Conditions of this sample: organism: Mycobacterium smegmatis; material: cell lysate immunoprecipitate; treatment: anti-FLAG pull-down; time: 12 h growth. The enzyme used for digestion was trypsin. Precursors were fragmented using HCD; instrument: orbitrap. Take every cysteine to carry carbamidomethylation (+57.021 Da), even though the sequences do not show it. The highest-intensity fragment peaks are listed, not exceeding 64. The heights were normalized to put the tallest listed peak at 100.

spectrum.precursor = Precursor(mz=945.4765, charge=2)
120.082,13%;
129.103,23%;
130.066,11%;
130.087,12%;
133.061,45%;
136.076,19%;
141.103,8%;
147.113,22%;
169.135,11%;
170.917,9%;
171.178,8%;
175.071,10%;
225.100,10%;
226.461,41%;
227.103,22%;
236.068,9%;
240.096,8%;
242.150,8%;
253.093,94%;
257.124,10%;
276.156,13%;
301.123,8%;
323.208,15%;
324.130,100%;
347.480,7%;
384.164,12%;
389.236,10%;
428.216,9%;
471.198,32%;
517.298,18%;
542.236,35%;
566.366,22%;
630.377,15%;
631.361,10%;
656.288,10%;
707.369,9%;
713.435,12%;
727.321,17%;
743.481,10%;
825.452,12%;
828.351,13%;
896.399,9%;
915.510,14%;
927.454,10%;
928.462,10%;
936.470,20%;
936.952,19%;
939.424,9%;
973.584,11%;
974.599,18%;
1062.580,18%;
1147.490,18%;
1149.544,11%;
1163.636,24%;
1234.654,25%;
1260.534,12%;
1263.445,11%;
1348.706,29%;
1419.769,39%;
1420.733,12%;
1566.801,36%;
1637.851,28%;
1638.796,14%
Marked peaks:
324.130	b3
253.093	b2
1419.769	y14
1566.801	y15
542.236	b5
471.198	b4
1348.706	y13
1637.851	y16
1234.654	y12
1163.636	y11
129.103	y1-18
147.113	y1
936.470	precursor-18^2
936.952	precursor-17^2
517.298	y5
1147.490	b11
1062.580	y10
727.321	b7
630.377	y6
915.510	y9
120.082	imm. F
276.156	y2
828.351	b8
130.087	y1-17
743.481	y7
389.236	y3
656.288	b6
257.124	int. ANA
225.100	a2
242.150	int. LGA
First choice: DHAFANATFGDLLGALEK
Certainty: high
Modifications: none; Calculated monoisotopic mass: 1888.9319 Da; Mass error: +3.4 ppm; Share of listed intensity explained: 62%; Backbone bonds with an ion: 14 of 17; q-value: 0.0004; Order not shown by the fragments: D1-H2, G10-D11, G14-A15